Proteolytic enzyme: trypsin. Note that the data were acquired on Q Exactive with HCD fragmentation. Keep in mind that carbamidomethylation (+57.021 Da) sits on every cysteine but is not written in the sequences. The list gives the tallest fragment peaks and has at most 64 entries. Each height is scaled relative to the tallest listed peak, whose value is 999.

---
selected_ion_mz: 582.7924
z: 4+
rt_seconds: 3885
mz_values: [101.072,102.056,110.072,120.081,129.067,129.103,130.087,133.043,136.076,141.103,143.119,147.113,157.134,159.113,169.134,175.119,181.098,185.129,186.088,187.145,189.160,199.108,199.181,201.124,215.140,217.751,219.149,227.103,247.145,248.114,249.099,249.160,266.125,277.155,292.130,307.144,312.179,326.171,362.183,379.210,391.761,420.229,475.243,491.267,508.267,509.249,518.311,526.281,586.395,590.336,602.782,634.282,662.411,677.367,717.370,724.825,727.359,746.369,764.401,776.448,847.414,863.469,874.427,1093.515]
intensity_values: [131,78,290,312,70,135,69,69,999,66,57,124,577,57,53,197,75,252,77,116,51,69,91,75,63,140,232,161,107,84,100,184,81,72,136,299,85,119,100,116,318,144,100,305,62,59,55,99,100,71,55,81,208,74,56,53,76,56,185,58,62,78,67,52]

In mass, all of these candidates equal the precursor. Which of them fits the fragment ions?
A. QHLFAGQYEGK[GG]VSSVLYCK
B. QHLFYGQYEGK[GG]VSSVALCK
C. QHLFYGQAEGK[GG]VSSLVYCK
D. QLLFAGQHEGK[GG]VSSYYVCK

B, namely QHLFYGQYEGK[GG]VSSVALCK. The b and y ion matches total 5 for A, 13 for B, 7 for C and 2 for D.

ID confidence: firm, 99%
Fragment matches: imm. Y (136.076) | int AL-CO (157.134) | imm. F (120.081) | y4 (491.267) | y2 (307.144) | imm. H (110.072) | int AL (185.129) | y7 (764.401) | y3 (420.229) | int QY (292.130) | y1-H2O (129.103) | a1 (101.072) | y1 (147.113) | b3 (379.210) | b2-NH3 (249.099) | b3-NH3 (362.183) | b4 (526.281) | b2-H2O (248.114) | b2 (266.125) | imm. E (102.056) | y8 (863.469) | int GQ (186.088) | y6 (677.367) | y5 (590.336) | imm. C(cam) (133.043) | y1-NH3 (130.087) | b7 (874.427) | b4-H2O (508.267) | b4-NH3 (509.249) | b6 (746.369)